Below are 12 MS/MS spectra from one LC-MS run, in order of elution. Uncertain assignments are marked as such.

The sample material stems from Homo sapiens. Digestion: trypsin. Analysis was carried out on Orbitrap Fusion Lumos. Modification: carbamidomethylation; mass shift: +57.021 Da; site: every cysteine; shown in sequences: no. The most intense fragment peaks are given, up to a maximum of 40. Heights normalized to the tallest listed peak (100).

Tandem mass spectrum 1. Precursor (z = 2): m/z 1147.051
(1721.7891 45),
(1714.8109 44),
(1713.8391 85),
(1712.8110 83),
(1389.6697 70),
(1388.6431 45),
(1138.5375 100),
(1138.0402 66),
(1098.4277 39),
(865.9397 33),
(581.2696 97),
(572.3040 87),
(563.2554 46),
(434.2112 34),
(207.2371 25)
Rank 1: EGKHEPVQPSAHHSAEPAEAGK [about even]
Assigned peaks: 434.2112 -> b4-H2O, 563.2554 -> b5-H2O, 572.3040 -> y6, 581.2696 -> b5, 1138.0402 -> prec-H2O²⁺, 1138.5375 -> prec-NH3²⁺, 1388.6431 -> y14, 1712.8110 -> y17, 1721.7891 -> b16

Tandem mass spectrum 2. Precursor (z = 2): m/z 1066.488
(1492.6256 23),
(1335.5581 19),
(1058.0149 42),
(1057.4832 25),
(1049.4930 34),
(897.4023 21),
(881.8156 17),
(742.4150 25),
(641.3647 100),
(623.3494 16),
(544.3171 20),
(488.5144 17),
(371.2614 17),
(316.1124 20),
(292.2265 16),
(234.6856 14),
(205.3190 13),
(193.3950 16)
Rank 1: AEDMYSAQSHQAATPPKDGK [about even]
Assigned peaks: 316.1124 -> b3, 544.3171 -> y5, 623.3494 -> y6-H2O, 641.3647 -> y6, 742.4150 -> y7, 1057.4832 -> prec-H2O²⁺

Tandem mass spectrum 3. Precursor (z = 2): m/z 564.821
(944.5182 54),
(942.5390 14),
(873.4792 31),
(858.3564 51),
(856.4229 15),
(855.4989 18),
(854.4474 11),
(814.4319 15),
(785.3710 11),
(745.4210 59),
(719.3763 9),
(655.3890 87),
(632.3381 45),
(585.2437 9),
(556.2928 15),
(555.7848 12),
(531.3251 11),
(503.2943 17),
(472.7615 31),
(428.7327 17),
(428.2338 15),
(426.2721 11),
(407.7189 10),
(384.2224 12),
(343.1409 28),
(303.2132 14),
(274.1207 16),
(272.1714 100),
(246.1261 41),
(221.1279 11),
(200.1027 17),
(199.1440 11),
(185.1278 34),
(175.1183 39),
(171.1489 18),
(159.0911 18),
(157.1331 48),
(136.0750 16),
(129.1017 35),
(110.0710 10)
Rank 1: ALAQLEAEKR [almost certain]
Assigned peaks: 157.1331 -> a2, 175.1183 -> y1, 185.1278 -> b2, 200.1027 -> int(AQ), 303.2132 -> y2, 384.2224 -> b4, 426.2721 -> int(LAQL), 428.2338 -> y7-H2O²⁺, 428.7327 -> y7-NH3²⁺, 472.7615 -> y8²⁺, 503.2943 -> y4, 632.3381 -> y5, 745.4210 -> y6, 873.4792 -> y7, 944.5182 -> y8

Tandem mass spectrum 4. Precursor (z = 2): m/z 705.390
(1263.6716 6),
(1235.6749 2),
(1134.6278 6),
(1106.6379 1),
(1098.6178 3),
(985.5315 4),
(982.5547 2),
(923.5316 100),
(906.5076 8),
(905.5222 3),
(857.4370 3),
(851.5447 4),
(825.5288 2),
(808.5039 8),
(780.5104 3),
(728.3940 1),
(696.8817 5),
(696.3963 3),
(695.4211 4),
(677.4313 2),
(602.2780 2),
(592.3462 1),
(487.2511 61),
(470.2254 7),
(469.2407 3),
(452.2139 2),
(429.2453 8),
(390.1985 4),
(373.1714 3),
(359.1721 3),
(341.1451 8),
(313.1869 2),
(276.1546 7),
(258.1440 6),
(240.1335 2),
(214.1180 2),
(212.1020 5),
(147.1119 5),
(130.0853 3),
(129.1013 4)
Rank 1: RPQVTLLDPNEK [almost certain]
Assigned peaks: 129.1013 -> y1-H2O, 130.0853 -> y1-NH3, 147.1119 -> y1, 212.1020 -> int(PN), 258.1440 -> y2-H2O, 276.1546 -> y2, 341.1451 -> int(PNE), 373.1714 -> y3-NH3, 390.1985 -> y3, 469.2407 -> y4-H2O, 470.2254 -> y4-NH3, 487.2511 -> y4, 602.2780 -> y5, 695.4211 -> b6, 696.8817 -> prec-NH3²⁺, 780.5104 -> a7, 808.5039 -> b7, 905.5222 -> b8-H2O, 906.5076 -> b8-NH3, 923.5316 -> b8, 1106.6379 -> a10, 1134.6278 -> b10, 1235.6749 -> a11, 1263.6716 -> b11

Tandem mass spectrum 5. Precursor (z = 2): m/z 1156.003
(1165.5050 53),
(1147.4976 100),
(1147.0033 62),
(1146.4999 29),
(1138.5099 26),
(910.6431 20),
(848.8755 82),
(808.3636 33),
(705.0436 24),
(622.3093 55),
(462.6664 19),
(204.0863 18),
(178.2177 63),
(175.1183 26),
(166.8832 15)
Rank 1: QEEIDYRPDGGAGDADFHYR [highly likely]
Assigned peaks: 175.1183 -> y1, 622.3093 -> y4, 808.3636 -> y6, 848.8755 -> y15²⁺, 1146.4999 -> b9, 1147.0033 -> prec-H2O²⁺, 1147.4976 -> prec-NH3²⁺, 1165.5050 -> y11

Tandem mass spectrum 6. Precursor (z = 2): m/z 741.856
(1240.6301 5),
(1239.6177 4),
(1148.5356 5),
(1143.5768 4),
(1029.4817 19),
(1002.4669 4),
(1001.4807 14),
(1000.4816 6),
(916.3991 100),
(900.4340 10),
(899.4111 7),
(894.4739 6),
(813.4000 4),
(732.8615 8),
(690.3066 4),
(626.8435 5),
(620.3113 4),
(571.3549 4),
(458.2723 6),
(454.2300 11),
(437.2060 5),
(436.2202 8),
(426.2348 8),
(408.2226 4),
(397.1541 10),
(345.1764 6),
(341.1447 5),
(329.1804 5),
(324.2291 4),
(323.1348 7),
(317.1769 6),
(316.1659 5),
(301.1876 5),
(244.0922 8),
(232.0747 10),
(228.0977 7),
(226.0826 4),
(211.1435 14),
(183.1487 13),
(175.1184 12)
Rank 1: ENPLLPEEEEQR [almost certain]
Assigned peaks: 175.1184 -> y1, 183.1487 -> int(PL-CO), 211.1435 -> int(PL), 226.0826 -> b2-H2O, 244.0922 -> b2, 323.1348 -> b3-H2O, 324.2291 -> int(PLL), 341.1447 -> b3, 426.2348 -> a4, 436.2202 -> b4-H2O, 437.2060 -> b4-NH3, 454.2300 -> b4, 620.3113 -> y10²⁺, 690.3066 -> y5, 916.3991 -> y7, 1029.4817 -> y8, 1239.6177 -> y10, 1240.6301 -> y10 isotope

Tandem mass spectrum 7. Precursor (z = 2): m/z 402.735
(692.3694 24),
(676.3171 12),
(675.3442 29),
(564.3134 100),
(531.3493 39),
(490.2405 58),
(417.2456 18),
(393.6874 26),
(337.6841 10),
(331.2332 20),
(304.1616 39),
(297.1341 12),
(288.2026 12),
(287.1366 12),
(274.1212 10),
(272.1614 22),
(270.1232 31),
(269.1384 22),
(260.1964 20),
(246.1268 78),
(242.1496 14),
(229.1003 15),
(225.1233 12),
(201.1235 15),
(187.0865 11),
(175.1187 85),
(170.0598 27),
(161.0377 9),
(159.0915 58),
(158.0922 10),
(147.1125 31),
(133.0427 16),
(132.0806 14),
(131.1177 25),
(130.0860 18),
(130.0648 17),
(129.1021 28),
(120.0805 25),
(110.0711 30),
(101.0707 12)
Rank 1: CISIALK [highly likely]
Assigned peaks: 129.1021 -> y1-H2O, 130.0860 -> y1-NH3, 133.0427 -> a1, 147.1125 -> y1, 246.1268 -> a2, 260.1964 -> y2, 272.1614 -> int(SIA), 274.1212 -> b2, 331.2332 -> y3, 531.3493 -> y5

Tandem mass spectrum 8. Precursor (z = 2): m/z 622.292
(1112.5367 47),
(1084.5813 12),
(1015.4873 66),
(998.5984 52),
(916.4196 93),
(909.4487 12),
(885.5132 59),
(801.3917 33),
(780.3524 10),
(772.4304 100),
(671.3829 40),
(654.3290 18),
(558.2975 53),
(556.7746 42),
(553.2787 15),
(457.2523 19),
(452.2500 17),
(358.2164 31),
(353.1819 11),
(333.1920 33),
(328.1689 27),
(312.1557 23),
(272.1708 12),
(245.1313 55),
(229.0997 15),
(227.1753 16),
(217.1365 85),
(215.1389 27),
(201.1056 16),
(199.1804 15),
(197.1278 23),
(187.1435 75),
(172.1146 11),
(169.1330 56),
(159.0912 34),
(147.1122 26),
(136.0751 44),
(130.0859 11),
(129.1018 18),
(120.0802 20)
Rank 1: MPVDFTGYWK [almost certain]
Assigned peaks: 120.0802 -> immonium F, 129.1018 -> y1-H2O, 130.0859 -> y1-NH3, 136.0751 -> immonium Y, 147.1122 -> y1, 159.0912 -> immonium W, 201.1056 -> a2, 229.0997 -> b2, 312.1557 -> int(PVD), 328.1689 -> b3, 333.1920 -> y2, 553.2787 -> y4, 556.7746 -> y9²⁺, 654.3290 -> y5, 801.3917 -> y6, 916.4196 -> y7, 1015.4873 -> y8, 1112.5367 -> y9
Apparently also in the isolation window: MILLTLTGQPR, 2+, precursor 621.86. Ions: 245.1313 -> b2, 272.1708 -> y2, 358.2164 -> b3, 457.2523 -> y4, 558.2975 -> y5, 671.3829 -> y6, 772.4304 -> y7, 885.5132 -> y8, 998.5984 -> y9

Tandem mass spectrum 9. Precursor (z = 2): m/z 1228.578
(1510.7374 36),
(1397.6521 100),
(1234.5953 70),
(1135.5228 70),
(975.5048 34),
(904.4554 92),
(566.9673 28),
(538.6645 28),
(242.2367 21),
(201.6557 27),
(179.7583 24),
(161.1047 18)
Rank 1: TGLEMGDELLYVCAPGHIMGHR [highly likely]
Assigned peaks: 904.4554 -> y8, 1135.5228 -> y10, 1234.5953 -> y11, 1397.6521 -> y12, 1510.7374 -> y13

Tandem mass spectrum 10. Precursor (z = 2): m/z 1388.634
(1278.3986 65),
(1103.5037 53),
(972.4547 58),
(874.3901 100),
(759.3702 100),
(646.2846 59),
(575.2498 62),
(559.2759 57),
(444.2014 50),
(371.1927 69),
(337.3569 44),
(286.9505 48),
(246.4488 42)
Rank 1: DKEAMALDGTAYQGSSSTCILQETSL [about even]
Assigned peaks: 371.1927 -> int(LQE), 559.2759 -> y5-H2O, 575.2498 -> b5, 646.2846 -> b6, 759.3702 -> b7, 874.3901 -> b8, 1103.5037 -> b11

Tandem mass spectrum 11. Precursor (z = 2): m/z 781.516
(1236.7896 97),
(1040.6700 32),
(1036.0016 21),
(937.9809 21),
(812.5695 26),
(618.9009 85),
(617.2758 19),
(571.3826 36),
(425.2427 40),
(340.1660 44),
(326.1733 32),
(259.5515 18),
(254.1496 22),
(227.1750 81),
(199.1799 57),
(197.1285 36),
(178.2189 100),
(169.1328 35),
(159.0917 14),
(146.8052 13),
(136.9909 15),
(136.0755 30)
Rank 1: ILVPVEVIKPITLK [highly likely]
Assigned peaks: 169.1328 -> int(VP-CO), 197.1285 -> int(VP), 199.1799 -> a2, 227.1750 -> b2, 326.1733 -> int(PVE), 425.2427 -> int(VPVE), 571.3826 -> y5, 618.9009 -> y11²⁺, 812.5695 -> y7, 1040.6700 -> y9, 1236.7896 -> y11

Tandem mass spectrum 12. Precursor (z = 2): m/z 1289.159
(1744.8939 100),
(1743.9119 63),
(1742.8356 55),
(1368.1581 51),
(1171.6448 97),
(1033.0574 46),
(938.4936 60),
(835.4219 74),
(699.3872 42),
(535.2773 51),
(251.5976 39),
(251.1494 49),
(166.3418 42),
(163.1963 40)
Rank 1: HLLLNEDPLNSCPPLMVVATTSR [about even]
Assigned peaks: 251.1494 -> b2, 535.2773 -> y5, 835.4219 -> b7, 1171.6448 -> y11